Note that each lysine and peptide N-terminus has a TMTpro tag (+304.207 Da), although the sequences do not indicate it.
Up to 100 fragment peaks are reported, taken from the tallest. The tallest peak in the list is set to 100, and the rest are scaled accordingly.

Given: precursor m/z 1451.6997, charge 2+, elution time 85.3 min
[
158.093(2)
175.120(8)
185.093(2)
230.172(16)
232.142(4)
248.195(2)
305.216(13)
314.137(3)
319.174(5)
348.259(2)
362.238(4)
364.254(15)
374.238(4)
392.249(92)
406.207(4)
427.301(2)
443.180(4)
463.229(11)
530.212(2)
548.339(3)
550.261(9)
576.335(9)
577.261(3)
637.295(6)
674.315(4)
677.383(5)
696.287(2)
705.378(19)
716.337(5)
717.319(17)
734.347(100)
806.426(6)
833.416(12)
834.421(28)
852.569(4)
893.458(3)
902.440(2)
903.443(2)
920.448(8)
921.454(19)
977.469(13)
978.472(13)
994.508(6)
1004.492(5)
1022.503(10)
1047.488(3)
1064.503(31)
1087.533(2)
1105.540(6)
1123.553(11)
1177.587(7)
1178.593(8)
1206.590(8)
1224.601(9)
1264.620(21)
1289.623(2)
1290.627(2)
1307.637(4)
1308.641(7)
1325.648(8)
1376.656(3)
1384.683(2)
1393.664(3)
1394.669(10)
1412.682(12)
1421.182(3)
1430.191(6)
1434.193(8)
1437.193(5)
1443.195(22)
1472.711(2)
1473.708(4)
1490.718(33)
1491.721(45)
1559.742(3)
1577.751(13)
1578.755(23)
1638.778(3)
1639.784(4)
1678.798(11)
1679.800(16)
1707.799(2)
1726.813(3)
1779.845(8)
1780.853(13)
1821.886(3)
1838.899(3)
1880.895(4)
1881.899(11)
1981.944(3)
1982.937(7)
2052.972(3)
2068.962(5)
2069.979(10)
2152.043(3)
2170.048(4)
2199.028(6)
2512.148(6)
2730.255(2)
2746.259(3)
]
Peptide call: SPSEESTTTTSPESISGSVPSSGSSGR
P(correct): 0.99
Mass error: +6.9 ppm
Share of listed intensity explained: 87%
Bond coverage: 25 of 26
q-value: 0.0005
Protein match: UV excision repair protein RAD23 homolog A (Rad23a, P54726)
Protein positions: 123-149
Neutral mass: 2901.385 Da
Peak annotations:
  734.347 y8
  392.249 b1
  1491.721 b12-18
  1490.718 y16
  1064.503 y12
  834.421 b5
  1578.755 y17 iso1
  1443.195 precursor-17^2
  1264.620 y14
  705.378 b4
  921.454 b6
  717.319 y8-17
  1679.800 y18 iso1
  364.254 a1
  978.472 y11 iso1
  305.216 tag ion
  1577.751 y17
  977.469 y11
  1780.853 y19 iso1
  1412.682 b11
  833.416 y9
  463.229 y5
  1123.553 b8
  1678.798 y18
  1394.669 b11-18
  1022.503 b7
  2069.979 b18
  550.261 y6
  1224.601 b9
  576.335 b3
  175.120 y1
  1206.590 b9-18
  1779.845 y19
  920.448 y10
  1325.648 b10
  1178.593 y13 iso1
  1177.587 y13
  1982.937 b17
  994.508 a7
  637.295 y7
  806.426 a5
  1105.540 b8-18
  319.174 y3
  677.383 a4
  716.337 y8-18
  1004.492 b7-18
  2068.962 y22
  406.207 y4
  1880.895 y20
  443.180 internal PSEE
  1307.637 b10-18
  1639.784 b13 iso1
  232.142 y2
  1473.708 y16-18 iso1
  1981.944 y21
  548.339 a3
  1838.899 b15
  314.137 internal PSE
  1638.778 b13
  893.458 a6
  1393.664 y15
  1559.742 y17-18
  158.093 y1-17
  903.443 b6-18
  185.093 internal PS
  1472.711 y16-18
  1707.799 b14-18
  530.212 internal PSEES
  1384.683 a11
  902.440 y10-18

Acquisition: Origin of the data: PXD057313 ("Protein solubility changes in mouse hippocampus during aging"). Sample from Mus musculus. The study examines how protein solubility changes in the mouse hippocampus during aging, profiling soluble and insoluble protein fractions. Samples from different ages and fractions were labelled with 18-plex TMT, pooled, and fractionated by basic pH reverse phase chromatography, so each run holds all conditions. The sample: run type: fraction series; material: hippocampus; fraction: 20. Peptides were generated by digestion with trypsin. MS/MS on Orbitrap Exploris 480, fragmentation by HCD.